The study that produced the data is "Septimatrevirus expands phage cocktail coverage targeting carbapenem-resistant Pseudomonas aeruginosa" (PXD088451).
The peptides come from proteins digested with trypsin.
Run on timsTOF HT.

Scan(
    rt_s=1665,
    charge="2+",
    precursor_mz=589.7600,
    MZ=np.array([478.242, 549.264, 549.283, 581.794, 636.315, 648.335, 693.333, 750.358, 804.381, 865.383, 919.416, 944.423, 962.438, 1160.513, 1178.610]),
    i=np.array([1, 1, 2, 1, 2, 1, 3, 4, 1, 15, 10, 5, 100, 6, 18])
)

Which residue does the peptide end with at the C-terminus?
Residue: arginine (R).

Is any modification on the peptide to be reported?
Yes, as follows: deamidation on N4.

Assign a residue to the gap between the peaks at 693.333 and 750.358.
For a gap of 57.025, the match is glycine (G), with residue mass 57.021.

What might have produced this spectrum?
DTPN[Deamidated]GGSATAMR
Certainty: 0.99

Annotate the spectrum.
478.242 (y4), 549.283 (y5), 636.315 (y6), 693.333 (y7), 750.358 (y8), 865.383 (y9), 962.438 (y10), 944.423 (y10-H2O)

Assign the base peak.
Peak at m/z 962.438, assigned y10: the last 10 residues (PNGGSATAMR), charge 1+.

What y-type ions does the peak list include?
y4, y5, y6, y7, y8, y9 and y10.

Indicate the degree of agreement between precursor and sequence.
Taking 589.7590 as the calculated m/z, the error equals +1.8 ppm.

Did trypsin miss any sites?
None were missed.